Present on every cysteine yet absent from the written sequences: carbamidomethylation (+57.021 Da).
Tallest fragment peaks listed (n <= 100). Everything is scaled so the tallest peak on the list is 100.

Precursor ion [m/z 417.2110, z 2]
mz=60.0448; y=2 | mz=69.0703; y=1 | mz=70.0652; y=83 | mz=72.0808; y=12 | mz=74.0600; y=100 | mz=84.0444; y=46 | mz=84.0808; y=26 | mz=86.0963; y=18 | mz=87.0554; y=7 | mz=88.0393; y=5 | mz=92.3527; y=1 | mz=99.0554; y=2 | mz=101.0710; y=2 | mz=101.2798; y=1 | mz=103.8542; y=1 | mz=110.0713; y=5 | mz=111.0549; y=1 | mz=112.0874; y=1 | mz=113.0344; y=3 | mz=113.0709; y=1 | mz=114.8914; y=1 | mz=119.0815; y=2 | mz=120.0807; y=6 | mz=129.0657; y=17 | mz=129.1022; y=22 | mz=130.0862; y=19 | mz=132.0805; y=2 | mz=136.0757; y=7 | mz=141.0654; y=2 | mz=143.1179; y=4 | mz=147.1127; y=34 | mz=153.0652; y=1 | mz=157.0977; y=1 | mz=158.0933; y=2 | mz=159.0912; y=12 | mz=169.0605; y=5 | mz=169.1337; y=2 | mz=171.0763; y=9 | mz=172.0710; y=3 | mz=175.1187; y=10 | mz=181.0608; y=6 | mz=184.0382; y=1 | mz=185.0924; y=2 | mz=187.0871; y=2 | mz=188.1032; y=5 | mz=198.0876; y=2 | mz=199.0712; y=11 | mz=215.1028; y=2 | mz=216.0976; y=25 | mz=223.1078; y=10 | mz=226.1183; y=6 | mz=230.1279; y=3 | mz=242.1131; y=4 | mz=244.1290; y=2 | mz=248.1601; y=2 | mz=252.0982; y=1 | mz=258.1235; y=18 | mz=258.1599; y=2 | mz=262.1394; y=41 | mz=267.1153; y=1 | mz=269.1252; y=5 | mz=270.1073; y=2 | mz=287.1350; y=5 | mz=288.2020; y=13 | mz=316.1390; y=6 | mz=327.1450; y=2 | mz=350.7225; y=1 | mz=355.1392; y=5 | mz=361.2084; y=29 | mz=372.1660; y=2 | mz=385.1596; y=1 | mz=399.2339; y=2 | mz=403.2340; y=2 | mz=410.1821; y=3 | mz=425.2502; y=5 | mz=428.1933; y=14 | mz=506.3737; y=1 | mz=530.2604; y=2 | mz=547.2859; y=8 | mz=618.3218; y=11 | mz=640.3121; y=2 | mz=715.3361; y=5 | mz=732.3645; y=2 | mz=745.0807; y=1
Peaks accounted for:
ion	m/z
y1	147.1127
y2	262.1394
y3	361.2084
y4	547.2859
y5	618.3218
y6	732.3645
b2	216.0976
b3	287.1350
y1-H2O	129.1022
y1-NH3	130.0862
y2-H2O	244.1290
y4-NH3	530.2604
y6-NH3	715.3361
b2-H2O	198.0876
b2-NH3	199.0712
b3-H2O	269.1252
b3-NH3	270.1073
a1	74.0600
a2	188.1032
internal VD	215.1028
internal AW-CO	230.1279
internal AW	258.1235
internal NAW	372.1660
imm. V	72.0808
imm. K-NH3	84.0808
imm. N	87.0554
imm. D	88.0393
imm. W	159.0912
Sequences that fit:
- TNAWVDK: 0.99
Calculated mass: 832.4079 Da; Mass error: -0.6 ppm; Intensity explained: 55%; Neutral mass: 832.407 Da

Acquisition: The sample: organism: Helicobacter pylori. The protein sample was treated with trypsin for digestion.